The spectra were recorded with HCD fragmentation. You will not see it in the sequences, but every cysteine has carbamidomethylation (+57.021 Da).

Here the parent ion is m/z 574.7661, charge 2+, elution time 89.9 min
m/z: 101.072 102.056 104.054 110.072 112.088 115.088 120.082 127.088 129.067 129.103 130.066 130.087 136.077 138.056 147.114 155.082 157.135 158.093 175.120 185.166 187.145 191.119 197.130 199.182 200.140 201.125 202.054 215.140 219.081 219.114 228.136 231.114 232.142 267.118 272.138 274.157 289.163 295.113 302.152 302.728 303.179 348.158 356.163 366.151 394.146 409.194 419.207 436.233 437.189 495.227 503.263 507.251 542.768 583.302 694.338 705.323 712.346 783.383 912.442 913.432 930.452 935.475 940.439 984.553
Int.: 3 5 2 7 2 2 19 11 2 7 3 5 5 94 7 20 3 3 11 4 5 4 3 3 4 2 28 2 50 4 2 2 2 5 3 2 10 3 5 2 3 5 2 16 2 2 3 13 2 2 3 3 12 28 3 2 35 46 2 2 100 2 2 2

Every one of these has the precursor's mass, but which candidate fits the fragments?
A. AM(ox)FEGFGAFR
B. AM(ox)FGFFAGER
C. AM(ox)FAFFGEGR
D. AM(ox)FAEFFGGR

Chosen: D (AM(ox)FAEFFGGR). Series b and y, matched ions: 5 for A, 5 for B, 8 for C and 11 for D.

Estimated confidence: 0.99
Annotated peaks: imm. E at 102.056 | imm. M at 104.054 | imm. R-NH3 at 112.088 | imm. F at 120.082 | b2-CH4SO at 155.082 | y1-NH3 at 158.093 | y1 at 175.120 | internal-FA-CO at 191.119 | b2 at 219.081 | internal-FA at 219.114 | y2 at 232.142 | internal-M(ox)F-CO at 267.118 | y3-NH3 at 272.138 | y3 at 289.163 | internal-M(ox)F at 295.113 | b3-CH4SO at 302.152 | internal-FAE at 348.158 | b3 at 366.151 | a4 at 409.194 | y4-NH3 at 419.207 | y4 at 436.233 | b4 at 437.189 | internal-FAEF at 495.227 | prec-CH4SO++ at 542.768 | y5 at 583.302 | y6-H2O at 694.338 | y6 at 712.346 | y7 at 783.383 | y8-H2O at 912.442 | y8-NH3 at 913.432 | y8 at 930.452